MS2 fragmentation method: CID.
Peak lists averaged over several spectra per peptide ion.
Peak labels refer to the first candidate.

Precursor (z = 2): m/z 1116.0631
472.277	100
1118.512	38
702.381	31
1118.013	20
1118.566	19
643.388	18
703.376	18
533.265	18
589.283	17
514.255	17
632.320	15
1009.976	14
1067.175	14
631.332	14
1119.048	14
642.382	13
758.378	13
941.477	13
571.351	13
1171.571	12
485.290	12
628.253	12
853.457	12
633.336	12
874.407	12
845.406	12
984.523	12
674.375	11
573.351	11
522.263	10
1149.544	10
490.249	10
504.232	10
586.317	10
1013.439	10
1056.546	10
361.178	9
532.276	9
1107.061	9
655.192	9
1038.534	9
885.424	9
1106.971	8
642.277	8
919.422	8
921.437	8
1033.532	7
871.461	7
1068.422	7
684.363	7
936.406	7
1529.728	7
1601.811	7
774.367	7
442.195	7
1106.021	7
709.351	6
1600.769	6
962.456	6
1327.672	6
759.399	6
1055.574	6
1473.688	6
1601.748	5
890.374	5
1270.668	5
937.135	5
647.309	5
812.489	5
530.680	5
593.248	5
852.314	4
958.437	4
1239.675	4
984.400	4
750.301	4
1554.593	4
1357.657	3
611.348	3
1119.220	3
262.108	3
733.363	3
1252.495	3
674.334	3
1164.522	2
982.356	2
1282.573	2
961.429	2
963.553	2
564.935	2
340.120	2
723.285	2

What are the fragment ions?
472.277 = y4+ | 571.351 = y5+ +V | 642.382 = y6+ +A | 812.489 = y8+ +GL | 1056.546 = y10+ +ED | 1171.571 = y11+ +D | 586.317 = y11++ | 1270.668 = y12+ +V | 1357.657 = y13+ +S | 1529.728 = y15+ +GD | 1600.769 = y16+ +A | 1009.976 = y20++ | 532.276 = b5+ | 631.332 = b6+ +V | 702.381 = b7+ +A | 759.399 = b8+ +G | 874.407 = b9+ +D | 961.429 = b10+ +S | 1038.534 = y10-H2O+ | 514.255 = b5-H2O+ | 684.363 = b7-H2O+ | 674.375 = a7+ | 1107.061 = precursor-H2O++ | 703.376 = b7+ isotope | 1601.748 = y16+ isotope

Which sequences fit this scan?
VIGDFVAGDSVDEDGLAVPSIR
Posterior probability: 0.99

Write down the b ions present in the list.
b5, b6, b7, b8, b9 and b10.

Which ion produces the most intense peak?
The signal at m/z 472.277 is annotated y4+: the last 4 residues (PSIR), charge 1+.